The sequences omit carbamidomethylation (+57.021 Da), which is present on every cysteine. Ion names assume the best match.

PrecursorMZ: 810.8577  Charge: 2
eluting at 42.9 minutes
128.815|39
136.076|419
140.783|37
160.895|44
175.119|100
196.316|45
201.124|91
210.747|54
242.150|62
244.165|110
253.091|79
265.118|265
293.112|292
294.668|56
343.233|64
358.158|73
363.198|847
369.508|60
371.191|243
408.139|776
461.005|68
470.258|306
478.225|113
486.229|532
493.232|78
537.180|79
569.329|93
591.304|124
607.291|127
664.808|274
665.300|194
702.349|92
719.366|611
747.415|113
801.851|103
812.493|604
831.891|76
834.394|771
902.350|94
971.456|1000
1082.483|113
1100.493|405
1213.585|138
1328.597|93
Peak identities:
175.119	y1 +R
363.198	y3 +ST
478.225	y4 +D
591.304	y5 +L
719.366	y6 +Q
834.394	y7 +D
971.456	y8 +H
486.229	y8 2+
1100.493	y9 +E
1213.585	y10 +L
607.291	y10 2+
1328.597	y11 +D
664.808	y11 2+
293.112	b2 +YE
408.139	b3 +D
902.350	b7
1082.483	y9-H2O
265.118	a2
801.851	parent-H2O 2+
242.150	int QL
253.091	int HD
358.158	int EDL
136.076	immonium Y
Interpretation: YEDLEHDQLDSTR (99%)
Formula: C67H101N19O28 | Error: -3.4 ppm | Backbone bonds with an ion: 10 of 12 | Protein's organism: Saccharomyces cerevisiae | Neutral mass: 1619.701 Da | Stretches of unproven order: Y1-E2, S11-T12

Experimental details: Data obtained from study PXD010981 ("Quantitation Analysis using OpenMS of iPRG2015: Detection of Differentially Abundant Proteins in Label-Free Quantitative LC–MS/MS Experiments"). Origin (species): Saccharomyces cerevisiae. Sample details: strain: S288c (ATCC 204508); material: tryptic digest of whole cells with spiked-in protein digests; spike-in mixture: sample 1. Proteolysis: trypsin. Peptides were fragmented with HCD and the spectra were recorded on Q Exactive.